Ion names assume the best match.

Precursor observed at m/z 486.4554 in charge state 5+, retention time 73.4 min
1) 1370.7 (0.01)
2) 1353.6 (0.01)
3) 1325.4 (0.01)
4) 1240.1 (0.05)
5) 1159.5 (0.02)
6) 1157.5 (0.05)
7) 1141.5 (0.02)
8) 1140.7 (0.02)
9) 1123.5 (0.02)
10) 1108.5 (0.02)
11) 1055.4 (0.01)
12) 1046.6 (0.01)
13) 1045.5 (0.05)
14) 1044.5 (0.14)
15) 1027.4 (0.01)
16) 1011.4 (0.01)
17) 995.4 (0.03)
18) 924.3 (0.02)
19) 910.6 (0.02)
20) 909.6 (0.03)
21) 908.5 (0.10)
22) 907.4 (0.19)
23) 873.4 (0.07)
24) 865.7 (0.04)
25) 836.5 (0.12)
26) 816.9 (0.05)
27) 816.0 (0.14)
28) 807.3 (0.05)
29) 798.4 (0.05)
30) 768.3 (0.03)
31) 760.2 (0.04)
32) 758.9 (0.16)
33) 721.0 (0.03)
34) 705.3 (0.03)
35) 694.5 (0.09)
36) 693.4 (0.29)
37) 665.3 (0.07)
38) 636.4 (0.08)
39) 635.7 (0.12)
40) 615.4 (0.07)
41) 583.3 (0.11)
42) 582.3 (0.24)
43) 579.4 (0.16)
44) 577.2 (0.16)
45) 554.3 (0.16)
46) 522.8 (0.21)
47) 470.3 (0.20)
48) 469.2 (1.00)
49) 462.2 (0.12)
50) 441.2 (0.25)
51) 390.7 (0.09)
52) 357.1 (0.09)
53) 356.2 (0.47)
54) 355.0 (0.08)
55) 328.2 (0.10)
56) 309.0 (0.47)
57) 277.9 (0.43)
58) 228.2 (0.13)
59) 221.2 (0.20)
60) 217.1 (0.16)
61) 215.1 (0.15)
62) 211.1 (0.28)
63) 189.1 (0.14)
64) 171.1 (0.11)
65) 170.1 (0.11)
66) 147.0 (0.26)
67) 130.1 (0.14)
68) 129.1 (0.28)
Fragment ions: 129.1 [y1-18], 147.0 [y1], 211.1 [b2-17], 228.2 [b2], 277.9 [y2], 328.2 [a3], 356.2 [b3], 357.1 [b3 iso1], 462.2 [y4], 469.2 [b4], 470.3 [b4 iso1], 554.3 [a5], 577.2 [y5], 579.4 [y10^2], 582.3 [b5], 583.3 [b5 iso1], 635.7 [y11^2], 665.3 [b6-18], 693.4 [y12^2], 705.3 [y6], 758.9 [y13^2], 798.4 [b7], 816.0 [y14^2], 836.5 [y7], 873.4 [y15^2], 907.4 [y8], 908.5 [y8 iso1], 1044.5 [y9], 1045.5 [y9 iso1], 1157.5 [y10]
Candidates:
#1 ARQLLTDNMDILHAMKDALMK - 99%
Chemical formula: C103H178N30O31S3
Theoretical neutral mass: 2427.2436 Da
Precursor mass error: -1.2 ppm
Cleavages seen: 18 of 20
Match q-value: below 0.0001
Observed mass: 2427.241 Da
Residues whose order the peaks leave open: A1-R2, A18-L19

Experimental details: Proteolysis: trypsin. Recorded with HCD fragmentation (instrument: Orbitrap Fusion). MS2 resolution: low (0.5 m/z tolerance).